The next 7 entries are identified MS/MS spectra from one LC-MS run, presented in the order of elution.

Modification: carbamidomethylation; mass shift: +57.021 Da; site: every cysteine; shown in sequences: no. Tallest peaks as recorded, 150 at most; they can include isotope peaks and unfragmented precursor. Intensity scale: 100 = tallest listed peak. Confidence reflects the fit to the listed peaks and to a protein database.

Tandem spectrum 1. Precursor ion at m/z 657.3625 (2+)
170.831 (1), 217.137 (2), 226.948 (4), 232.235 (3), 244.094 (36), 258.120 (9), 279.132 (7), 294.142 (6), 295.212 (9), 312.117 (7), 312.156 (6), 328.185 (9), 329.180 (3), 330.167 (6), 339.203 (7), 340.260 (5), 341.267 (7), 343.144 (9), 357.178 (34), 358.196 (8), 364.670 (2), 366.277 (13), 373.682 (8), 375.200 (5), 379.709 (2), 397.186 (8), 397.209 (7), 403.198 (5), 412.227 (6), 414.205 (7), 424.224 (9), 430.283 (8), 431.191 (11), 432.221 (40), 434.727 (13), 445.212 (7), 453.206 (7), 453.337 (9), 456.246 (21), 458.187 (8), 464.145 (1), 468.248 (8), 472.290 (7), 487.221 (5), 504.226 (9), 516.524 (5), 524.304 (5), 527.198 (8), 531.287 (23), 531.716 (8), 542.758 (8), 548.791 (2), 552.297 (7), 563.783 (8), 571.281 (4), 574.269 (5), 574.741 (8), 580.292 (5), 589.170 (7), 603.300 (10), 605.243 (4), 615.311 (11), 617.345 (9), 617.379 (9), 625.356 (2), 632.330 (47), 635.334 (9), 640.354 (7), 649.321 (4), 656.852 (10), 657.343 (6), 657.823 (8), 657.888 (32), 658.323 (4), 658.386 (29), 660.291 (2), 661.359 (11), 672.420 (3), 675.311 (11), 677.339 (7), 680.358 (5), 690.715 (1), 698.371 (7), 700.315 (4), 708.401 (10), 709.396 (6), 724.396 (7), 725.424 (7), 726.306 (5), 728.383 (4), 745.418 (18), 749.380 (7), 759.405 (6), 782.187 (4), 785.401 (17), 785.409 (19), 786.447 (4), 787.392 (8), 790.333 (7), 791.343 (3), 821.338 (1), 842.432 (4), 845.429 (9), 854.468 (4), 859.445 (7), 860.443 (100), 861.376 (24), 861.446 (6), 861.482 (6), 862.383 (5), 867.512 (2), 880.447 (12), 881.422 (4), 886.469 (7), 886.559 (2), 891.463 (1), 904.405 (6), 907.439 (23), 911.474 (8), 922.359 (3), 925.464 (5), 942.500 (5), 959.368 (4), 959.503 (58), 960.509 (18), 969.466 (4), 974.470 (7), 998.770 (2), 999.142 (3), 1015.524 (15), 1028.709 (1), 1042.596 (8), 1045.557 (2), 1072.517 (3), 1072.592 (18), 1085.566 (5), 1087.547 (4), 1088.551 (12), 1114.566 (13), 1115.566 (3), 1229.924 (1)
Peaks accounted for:
b3: 340.260
y8^2+: 431.191
b4: 453.337
y6: 675.311
y7: 790.333
y7 13C: 791.343
y8: 861.376
y8 13C: 862.383
y9: 974.470
y10: 1087.547
Peptide candidates:
  IILLADNNNGTR: probable, 90%
Calculated monoisotopic mass: 1312.7099 Da | Precursor mass error: +0.4 ppm | Bond coverage: 5 of 11 | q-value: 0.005 | Residues whose order the peaks leave open: N7-R12
Likely co-fragmented peptide: DQIVDLTVGNNK, 2+, precursor 658.34. Ions: y4 432.221, b4 456.246, y5 531.287, y6 632.330, y7 745.418, b7 785.401, y8 860.443, y9 959.503, y10 1072.592

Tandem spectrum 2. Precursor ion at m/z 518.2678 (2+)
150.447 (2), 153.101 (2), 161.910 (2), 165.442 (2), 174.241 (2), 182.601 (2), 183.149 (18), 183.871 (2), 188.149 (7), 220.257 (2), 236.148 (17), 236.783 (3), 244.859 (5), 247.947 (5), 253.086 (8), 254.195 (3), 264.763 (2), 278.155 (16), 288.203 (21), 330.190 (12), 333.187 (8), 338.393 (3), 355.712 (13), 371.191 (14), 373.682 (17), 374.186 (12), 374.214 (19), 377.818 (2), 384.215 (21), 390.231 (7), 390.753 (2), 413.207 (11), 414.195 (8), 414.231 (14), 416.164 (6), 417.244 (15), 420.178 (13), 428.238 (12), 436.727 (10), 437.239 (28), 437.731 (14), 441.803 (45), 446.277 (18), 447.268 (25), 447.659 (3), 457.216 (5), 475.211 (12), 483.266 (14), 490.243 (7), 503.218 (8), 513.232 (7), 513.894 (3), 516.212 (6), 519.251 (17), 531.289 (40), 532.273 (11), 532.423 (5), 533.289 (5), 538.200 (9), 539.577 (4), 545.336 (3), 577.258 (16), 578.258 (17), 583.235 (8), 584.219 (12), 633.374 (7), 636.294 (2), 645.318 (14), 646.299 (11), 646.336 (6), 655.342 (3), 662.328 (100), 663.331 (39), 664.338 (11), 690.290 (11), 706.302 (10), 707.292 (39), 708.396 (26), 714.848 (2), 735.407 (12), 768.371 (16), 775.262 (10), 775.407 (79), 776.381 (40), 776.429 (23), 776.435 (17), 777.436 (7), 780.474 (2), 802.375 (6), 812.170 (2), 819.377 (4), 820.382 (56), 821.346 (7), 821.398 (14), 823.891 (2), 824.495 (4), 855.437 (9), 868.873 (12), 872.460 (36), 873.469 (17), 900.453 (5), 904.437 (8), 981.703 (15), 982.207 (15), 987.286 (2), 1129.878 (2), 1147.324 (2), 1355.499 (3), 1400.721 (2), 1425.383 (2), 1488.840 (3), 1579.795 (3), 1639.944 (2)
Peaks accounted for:
y2: 288.203
y3: 417.244
y4: 531.289
y5: 662.328
y5 13C: 663.331
y5 13C2: 664.338
y6: 775.407
y7-17: 855.437
y7: 872.460
y7 13C: 873.469
Peptide candidates:
  YPLMNEIR: confident, 99%
Calculated monoisotopic mass: 1034.5219 Da | Precursor mass error: -0.8 ppm | Bond coverage: 6 of 7 | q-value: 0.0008 | Residues whose order the peaks leave open: I7-R8

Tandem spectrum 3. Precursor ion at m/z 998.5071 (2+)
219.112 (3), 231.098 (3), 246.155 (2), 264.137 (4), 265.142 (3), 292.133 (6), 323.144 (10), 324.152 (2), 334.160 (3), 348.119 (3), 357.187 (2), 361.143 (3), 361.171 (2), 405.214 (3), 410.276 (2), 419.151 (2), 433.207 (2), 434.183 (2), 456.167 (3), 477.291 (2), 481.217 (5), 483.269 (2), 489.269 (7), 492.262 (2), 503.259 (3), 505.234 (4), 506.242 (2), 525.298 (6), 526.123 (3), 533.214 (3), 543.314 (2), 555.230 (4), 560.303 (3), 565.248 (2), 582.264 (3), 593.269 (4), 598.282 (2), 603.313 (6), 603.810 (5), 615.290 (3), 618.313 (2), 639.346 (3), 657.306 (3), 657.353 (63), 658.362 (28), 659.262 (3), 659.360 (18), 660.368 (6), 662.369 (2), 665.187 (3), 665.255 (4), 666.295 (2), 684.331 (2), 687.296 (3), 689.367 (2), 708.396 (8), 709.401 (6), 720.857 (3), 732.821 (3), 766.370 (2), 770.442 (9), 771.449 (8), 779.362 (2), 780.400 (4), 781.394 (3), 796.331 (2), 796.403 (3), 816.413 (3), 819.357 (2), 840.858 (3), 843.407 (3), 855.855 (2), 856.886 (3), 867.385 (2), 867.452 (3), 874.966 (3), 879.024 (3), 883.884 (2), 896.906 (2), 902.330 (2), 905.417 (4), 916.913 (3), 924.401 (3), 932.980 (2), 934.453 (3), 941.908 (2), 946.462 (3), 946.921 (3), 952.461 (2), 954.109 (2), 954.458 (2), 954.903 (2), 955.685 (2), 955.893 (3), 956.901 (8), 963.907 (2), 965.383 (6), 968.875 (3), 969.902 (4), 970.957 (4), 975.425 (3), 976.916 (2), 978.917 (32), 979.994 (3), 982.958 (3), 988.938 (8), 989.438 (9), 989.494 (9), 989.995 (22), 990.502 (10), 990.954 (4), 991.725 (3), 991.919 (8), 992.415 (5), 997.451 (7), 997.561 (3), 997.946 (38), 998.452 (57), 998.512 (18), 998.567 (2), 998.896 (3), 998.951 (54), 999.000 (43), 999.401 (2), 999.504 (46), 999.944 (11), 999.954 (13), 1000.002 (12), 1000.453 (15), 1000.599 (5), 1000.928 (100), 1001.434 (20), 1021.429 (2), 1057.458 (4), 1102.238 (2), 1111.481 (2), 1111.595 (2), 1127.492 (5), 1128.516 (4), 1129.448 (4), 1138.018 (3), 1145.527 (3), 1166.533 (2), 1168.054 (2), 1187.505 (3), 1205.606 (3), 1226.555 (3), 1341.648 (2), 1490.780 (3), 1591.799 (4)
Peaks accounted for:
a2: 264.137
b2: 292.133
y3: 361.171
b3: 405.214
int IPAK: 410.276
y4: 489.269
y5: 560.303
y6-18: 639.346
y6: 657.353
y6 13C: 658.362
y6 13C2: 659.360
y6 13C3: 660.368
y7: 770.442
y7 13C: 771.449
y15^2+: 796.403
b7-18: 867.385
b16^2+: 874.966
parent-18^2+: 989.494
parent-17^2+: 989.995
parent-17^2+ 13C: 990.502
parent^2+: 998.512
y11: 1111.595
b10: 1127.492
b11: 1226.555
y15: 1591.799
Peptide candidates:
  QYITDTYNGAVIPAKLDN: probable, 90%
Calculated monoisotopic mass: 1994.9949 Da | Precursor mass error: +2.4 ppm | Bond coverage: 10 of 17 | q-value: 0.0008 | Residues whose order the peaks leave open: Q1-Y2, T4-Y7, N8-A10, D17-N18

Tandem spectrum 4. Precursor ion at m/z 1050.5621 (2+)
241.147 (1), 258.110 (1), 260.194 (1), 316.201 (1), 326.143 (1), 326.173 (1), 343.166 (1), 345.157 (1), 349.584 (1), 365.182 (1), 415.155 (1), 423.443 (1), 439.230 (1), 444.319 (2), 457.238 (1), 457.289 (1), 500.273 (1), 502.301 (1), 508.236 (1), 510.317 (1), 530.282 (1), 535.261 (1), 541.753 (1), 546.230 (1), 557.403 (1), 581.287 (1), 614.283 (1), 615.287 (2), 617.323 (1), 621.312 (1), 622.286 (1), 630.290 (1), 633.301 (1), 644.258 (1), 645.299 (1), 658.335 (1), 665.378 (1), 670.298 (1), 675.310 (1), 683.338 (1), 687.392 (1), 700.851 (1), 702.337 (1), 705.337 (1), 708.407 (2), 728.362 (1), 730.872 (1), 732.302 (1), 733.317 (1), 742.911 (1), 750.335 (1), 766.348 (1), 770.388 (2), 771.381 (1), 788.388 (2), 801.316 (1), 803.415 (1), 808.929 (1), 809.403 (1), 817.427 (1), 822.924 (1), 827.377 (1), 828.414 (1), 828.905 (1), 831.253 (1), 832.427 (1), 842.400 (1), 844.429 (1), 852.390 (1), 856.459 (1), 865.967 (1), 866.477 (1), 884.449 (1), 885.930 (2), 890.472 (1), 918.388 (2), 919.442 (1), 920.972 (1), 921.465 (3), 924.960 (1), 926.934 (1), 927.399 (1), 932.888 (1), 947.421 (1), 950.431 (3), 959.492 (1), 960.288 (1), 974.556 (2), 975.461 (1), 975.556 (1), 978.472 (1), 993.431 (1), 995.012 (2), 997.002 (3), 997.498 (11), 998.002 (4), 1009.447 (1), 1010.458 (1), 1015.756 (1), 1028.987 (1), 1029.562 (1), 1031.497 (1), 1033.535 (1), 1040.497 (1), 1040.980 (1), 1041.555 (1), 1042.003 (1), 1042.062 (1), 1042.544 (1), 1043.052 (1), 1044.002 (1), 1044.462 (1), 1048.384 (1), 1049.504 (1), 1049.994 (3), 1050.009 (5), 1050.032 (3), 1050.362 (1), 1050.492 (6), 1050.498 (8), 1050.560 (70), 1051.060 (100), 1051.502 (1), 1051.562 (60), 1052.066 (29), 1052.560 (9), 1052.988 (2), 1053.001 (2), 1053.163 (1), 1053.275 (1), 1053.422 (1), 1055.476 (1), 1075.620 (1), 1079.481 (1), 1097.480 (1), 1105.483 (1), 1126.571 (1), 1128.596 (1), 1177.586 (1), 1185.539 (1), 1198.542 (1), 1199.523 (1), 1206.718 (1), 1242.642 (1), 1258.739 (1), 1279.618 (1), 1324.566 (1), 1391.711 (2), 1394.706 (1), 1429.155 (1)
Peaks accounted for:
y2: 260.194
y4: 444.319
y5: 557.403
b6-17: 581.287
y13^2+: 687.392
y14-18^2+: 742.911
y15^2+: 808.929
b16^2+: 828.905
b8: 842.400
y16-18^2+: 856.459
b18^2+: 920.972
y9: 974.556
y9 13C: 975.556
parent-18^2+: 1041.555
parent-18^2+ 13C: 1042.062
parent^2+: 1050.560
parent^2+ 13C: 1051.060
parent^2+ 13C2: 1051.562
parent^2+ 13C3: 1052.066
b11: 1126.571
y12: 1258.739
Peptide candidates:
  IAADLNEDGKVNSTDLLALK: probable, 90%
Calculated monoisotopic mass: 2099.1110 Da | Precursor mass error: -0.7 ppm | Bond coverage: 7 of 19 | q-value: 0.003 | Residues whose order the peaks leave open: I1-L5, N6-E7, G9-V11, N12-D15, L17-A18, L19-K20

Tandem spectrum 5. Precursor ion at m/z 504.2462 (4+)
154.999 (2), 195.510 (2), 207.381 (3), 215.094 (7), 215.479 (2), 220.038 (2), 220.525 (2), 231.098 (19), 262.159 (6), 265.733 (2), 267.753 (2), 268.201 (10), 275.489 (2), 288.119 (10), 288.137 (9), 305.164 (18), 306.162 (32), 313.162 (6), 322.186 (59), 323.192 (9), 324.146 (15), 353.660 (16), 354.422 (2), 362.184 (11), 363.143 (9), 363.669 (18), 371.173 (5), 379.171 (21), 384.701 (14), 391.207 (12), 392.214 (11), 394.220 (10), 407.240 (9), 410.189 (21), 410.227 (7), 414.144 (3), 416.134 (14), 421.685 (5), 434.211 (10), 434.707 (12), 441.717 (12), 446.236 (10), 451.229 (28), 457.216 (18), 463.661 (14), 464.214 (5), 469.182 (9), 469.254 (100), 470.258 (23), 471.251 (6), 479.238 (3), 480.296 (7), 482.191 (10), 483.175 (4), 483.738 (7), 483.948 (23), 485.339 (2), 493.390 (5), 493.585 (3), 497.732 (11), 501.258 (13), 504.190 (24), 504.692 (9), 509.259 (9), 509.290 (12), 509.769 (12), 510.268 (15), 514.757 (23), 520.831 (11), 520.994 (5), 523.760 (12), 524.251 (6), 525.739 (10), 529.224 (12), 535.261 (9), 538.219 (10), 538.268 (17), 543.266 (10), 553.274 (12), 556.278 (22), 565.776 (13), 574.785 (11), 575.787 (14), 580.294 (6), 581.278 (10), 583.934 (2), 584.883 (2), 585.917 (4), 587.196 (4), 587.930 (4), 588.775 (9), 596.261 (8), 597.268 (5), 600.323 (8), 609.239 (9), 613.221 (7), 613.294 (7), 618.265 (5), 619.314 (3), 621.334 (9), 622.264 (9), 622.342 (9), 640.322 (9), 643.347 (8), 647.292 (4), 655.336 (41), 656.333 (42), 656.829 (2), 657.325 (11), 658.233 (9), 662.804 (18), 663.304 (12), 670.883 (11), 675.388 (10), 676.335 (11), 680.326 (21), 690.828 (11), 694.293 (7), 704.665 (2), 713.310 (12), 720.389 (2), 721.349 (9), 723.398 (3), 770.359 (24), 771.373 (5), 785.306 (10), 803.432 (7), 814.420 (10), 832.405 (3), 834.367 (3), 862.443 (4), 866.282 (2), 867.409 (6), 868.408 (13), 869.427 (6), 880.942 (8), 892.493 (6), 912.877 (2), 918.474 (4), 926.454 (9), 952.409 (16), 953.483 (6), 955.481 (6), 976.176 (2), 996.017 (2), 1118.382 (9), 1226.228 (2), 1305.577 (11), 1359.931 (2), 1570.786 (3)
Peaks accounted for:
y2-17: 305.164
y2: 322.186
y2 13C: 323.192
b4-18: 391.207
y6^2+: 434.211
y3: 469.254
y3 13C: 470.258
b9-18^2+: 514.757
b9^2+: 523.760
b10-17^2+: 565.776
y4: 655.336
b12^2+: 680.326
y5: 770.359
y6: 867.409
Peptide candidates:
  GHTLVWHSQTPDWFFR: probable, 90%
Calculated monoisotopic mass: 2012.9646 Da | Precursor mass error: -4.4 ppm | Bond coverage: 6 of 15 | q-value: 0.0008 | Residues whose order the peaks leave open: G1-Q9, F15-R16

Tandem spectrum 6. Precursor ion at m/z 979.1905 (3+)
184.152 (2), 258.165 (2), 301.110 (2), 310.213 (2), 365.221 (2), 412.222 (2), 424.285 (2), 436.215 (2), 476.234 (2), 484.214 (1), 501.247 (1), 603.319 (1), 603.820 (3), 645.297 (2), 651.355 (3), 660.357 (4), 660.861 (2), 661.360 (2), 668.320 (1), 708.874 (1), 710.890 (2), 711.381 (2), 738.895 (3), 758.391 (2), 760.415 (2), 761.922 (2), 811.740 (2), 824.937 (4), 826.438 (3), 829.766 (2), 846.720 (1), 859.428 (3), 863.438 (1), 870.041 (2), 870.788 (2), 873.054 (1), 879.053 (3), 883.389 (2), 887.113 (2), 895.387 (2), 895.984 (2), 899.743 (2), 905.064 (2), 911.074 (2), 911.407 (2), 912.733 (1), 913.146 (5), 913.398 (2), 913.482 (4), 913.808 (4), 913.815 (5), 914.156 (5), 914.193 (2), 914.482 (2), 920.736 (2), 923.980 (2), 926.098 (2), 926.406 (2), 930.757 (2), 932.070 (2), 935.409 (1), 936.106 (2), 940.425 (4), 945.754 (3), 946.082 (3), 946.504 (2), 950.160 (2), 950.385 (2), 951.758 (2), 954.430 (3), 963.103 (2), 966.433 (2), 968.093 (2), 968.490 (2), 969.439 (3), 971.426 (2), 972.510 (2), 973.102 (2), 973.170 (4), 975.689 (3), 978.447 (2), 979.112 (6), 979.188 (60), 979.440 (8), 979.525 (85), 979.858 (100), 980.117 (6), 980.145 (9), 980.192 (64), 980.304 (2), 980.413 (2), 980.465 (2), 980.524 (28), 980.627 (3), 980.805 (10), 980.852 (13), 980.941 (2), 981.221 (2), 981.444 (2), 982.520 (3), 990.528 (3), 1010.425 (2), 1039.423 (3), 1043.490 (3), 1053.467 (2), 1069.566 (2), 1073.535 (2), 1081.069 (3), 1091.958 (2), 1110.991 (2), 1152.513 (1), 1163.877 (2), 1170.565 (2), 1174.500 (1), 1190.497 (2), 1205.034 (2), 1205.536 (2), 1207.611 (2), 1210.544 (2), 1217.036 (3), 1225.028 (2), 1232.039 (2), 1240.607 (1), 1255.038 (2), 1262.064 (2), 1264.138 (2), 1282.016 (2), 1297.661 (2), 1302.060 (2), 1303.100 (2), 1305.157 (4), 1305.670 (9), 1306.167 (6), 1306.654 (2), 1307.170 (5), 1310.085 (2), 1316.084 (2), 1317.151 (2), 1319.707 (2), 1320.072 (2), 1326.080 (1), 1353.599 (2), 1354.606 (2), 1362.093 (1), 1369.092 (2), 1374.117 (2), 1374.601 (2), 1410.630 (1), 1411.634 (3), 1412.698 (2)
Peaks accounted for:
b3-17: 310.213
b4: 424.285
b11^2+: 603.820
b12-18^2+: 651.355
b12^2+: 660.357
b12^2+ 13C: 660.861
b12^2+ 13C2: 661.360
y13^2+: 708.874
b13^2+: 710.890
y14^2+: 758.391
b14^2+: 760.415
b15^2+: 824.937
y25^3+: 913.146
y25^3+ 13C: 913.482
y25^3+ 13C2: 913.808
y25^3+ 13C2: 913.815
y25^3+ 13C3: 914.156
b17^2+: 923.980
b9: 972.510
parent-18^3+: 973.170
parent^3+: 979.188
parent^3+ 13C: 979.525
parent^3+ 13C2: 979.858
parent^3+ 13C3: 980.192
y18^2+: 982.520
y9: 990.528
b10: 1069.566
y24^2+: 1305.157
y24^2+ 13C: 1305.670
y24^2+ 13C2: 1306.167
b12: 1319.707
Peptide candidates:
  VVKPFTDANPHITVEPTVVDWSAALTK: probable, 90%
Calculated monoisotopic mass: 2934.5491 Da | Precursor mass error: +0.2 ppm | Bond coverage: 12 of 26 | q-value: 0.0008 | Residues whose order the peaks leave open: F5-N9, P16-T17, V19-K27

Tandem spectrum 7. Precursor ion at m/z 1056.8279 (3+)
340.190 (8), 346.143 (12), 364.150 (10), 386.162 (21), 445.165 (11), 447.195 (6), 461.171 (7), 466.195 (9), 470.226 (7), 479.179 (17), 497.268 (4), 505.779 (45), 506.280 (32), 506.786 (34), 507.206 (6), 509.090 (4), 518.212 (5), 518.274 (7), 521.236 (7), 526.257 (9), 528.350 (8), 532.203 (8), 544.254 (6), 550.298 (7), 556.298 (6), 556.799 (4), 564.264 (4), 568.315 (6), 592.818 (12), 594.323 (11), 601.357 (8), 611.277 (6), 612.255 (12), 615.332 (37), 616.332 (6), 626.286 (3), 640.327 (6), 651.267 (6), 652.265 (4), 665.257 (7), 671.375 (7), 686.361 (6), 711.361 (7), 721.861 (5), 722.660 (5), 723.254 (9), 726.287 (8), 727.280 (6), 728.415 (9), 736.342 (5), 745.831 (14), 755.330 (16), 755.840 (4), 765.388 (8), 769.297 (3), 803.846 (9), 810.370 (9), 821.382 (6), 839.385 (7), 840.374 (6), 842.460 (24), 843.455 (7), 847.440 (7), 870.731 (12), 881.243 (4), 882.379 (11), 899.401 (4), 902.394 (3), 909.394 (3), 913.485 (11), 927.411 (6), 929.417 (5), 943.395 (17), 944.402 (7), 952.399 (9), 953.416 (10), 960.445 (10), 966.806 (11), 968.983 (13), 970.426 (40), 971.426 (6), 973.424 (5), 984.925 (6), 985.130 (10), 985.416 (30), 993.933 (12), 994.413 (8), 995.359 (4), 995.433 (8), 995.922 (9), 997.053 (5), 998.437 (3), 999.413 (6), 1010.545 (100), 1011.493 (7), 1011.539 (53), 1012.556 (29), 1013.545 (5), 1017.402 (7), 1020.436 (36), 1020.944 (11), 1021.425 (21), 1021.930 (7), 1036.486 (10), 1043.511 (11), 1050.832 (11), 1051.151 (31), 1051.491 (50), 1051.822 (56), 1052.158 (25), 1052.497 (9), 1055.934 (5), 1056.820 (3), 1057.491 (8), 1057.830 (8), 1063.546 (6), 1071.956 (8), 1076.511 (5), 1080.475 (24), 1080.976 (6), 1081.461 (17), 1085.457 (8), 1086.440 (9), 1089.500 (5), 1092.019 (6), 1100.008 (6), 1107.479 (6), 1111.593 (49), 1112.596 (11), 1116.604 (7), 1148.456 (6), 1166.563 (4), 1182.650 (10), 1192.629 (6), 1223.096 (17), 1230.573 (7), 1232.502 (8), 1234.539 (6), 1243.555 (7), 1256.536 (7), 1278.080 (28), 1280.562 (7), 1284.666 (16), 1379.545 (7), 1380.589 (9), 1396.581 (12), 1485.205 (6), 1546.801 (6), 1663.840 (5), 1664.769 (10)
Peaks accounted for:
int DFT: 364.150
b4: 386.162
b5-17: 466.195
y9-17^2+: 497.268
y9^2+: 505.779
y9^2+ 13C: 506.280
y9^2+ 13C2: 506.786
int YIDD: 507.206
y4: 518.274
y10^2+: 556.298
y10^2+ 13C: 556.799
b6: 611.277
y5: 615.332
y5 13C: 616.332
b7: 726.287
y6: 728.415
b8-18: 821.382
b8: 839.385
y7: 842.460
y8: 913.485
b9-18: 952.399
b9-17: 953.416
y17-17^2+: 960.445
y17^2+: 968.983
b9: 970.426
b9 13C: 971.426
y9: 1010.545
parent-18^3+: 1050.832
parent-17^3+: 1051.151
parent-17^3+ 13C: 1051.491
parent-17^3+ 13C2: 1051.822
parent-17^3+ 13C3: 1052.158
parent^3+: 1056.820
b10: 1085.457
y19^2+: 1100.008
y10: 1111.593
y10 13C: 1112.596
y11: 1182.650
b11: 1232.502
Peptide candidates:
  NSPSPQDLMDFYIDDFTATPANLPEIEK: confident, 99%
Calculated monoisotopic mass: 3167.4645 Da | Precursor mass error: -0.8 ppm | Bond coverage: 15 of 27 | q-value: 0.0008 | Residues whose order the peaks leave open: N1-S4, P5-Q6, Y12-T17, E25-K28

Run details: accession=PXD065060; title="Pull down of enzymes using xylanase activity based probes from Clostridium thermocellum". Organism: Acetivibrio thermocellus DSM 2360. Sample conditions: strain: DSM 2360; material: secretome; medium: MTC medium with cellobiose. Digestion protease: trypsin. Spectra from timsTOF HT.